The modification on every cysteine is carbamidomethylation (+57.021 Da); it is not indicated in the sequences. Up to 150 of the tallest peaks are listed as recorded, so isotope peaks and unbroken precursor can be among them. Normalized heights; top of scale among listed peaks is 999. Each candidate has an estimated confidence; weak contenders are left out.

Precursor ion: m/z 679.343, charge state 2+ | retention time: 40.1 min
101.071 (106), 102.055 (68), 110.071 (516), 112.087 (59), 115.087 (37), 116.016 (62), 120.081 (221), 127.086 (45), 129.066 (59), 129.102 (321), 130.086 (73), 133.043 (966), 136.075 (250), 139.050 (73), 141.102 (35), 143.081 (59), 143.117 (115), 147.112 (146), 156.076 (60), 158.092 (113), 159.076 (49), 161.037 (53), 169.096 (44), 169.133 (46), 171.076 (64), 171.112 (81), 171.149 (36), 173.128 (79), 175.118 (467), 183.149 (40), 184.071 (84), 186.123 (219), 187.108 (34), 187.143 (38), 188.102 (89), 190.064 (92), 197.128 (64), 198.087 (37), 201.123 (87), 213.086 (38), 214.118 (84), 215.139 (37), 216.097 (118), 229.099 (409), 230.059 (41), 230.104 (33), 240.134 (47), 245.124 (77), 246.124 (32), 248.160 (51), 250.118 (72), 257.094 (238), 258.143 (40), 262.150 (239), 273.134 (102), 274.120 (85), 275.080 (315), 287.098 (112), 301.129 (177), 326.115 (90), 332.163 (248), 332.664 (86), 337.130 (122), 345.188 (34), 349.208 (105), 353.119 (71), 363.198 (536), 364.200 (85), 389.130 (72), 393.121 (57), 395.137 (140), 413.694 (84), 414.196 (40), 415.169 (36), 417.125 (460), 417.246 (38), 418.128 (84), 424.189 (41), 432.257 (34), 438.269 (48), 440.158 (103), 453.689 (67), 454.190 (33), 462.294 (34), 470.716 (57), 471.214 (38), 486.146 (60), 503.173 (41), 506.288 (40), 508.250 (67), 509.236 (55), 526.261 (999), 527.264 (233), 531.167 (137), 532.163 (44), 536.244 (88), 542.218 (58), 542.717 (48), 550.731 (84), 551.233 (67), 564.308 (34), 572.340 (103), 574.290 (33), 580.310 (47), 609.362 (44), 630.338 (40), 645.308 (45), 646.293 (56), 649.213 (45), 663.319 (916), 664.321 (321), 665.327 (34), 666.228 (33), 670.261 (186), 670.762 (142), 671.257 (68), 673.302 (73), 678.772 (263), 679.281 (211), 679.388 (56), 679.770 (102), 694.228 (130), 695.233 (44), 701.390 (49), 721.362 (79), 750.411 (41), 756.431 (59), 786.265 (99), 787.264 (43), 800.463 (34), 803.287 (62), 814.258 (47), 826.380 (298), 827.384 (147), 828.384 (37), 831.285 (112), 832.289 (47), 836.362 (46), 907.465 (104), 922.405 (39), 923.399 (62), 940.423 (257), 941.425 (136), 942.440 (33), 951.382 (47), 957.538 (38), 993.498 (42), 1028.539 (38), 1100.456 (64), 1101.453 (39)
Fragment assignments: y1 (147.112), y2 (248.160), y3 (349.208), y4 (462.294), y5 (609.362), y6 (756.431), y9 (1028.539), b2 (216.097), y1-18 (129.102), y1-17 (130.086), b2-18 (198.087), a2 (188.102), immonium Q (101.071), immonium F (120.081)
Putative peptide: NTNGSQFFITTK
Match probability: 90%
Alternatives: nothing close
Mods: none
Molecular formula: C60H92N16O20
Explained intensity: 8%
Cleavages seen: 8 of 11
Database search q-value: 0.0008
Stretches of unproven order: N1-T2, G4-Q6

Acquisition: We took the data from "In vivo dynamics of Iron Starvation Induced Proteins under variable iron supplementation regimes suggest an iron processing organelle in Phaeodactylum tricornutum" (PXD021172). Biological source: Phaeodactylum tricornutum. The sample: material: cells. The protease here was trypsin. Acquisition was done on Q Exactive Plus.